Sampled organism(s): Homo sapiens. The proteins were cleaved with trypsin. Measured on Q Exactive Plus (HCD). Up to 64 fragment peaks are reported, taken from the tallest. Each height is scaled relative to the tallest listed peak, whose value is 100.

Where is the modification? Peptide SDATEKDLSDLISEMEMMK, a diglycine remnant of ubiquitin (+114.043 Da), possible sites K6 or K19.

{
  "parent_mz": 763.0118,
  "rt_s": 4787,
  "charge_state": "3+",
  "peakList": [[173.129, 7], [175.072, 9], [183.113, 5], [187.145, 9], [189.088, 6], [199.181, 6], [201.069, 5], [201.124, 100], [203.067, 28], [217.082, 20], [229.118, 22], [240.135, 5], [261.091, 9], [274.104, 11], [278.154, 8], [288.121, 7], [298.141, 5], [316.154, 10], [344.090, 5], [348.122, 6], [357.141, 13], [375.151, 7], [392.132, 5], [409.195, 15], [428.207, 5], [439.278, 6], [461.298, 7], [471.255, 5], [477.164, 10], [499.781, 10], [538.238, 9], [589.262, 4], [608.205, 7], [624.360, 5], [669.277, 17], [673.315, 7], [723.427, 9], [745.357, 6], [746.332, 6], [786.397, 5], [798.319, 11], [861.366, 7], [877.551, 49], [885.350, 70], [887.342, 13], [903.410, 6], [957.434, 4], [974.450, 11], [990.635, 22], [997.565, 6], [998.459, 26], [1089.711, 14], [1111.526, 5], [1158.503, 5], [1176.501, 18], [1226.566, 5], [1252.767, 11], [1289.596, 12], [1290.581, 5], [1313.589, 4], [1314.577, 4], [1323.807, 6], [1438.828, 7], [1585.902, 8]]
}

The modification lies on K6, hence SDATEK[+114.0429]DLSDLISEMEMMK. Agreement with y(5) at 669.277, y(7) at 885.350 and b(10) at 1176.501 is found for K6 but not for K19.

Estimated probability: 99%
Fragment ions: 201.124 internal LS, 885.350 y(7), 203.067 b(2), 998.459 y(16)-18(2+), 229.118 internal DL, 217.082 internal SE, 1176.501 b(10), 669.277 y(5), 409.195 y(3), 357.141 b(4)-18, 1289.596 b(11), 798.319 y(6), 274.104 b(3), 974.450 b(8), 316.154 internal DLS, 477.164 internal SEME, 175.072 a(2), 261.091 internal EM, 538.238 y(4), 278.154 y(2), 288.121 internal DAT, 173.129 internal LS-28, 375.151 b(4), 861.366 b(7), 746.332 b(6), 745.357 b(13)(2+), 189.088 internal SE-28, 348.122 internal SEM, 1226.566 y(10), 471.255 internal K[+114.0429]DL, 298.141 internal DLS-18, 1158.503 b(10)-18, 1111.526 y(9), 392.132 internal MEM, 183.113 internal LS-18, 1313.589 y(11)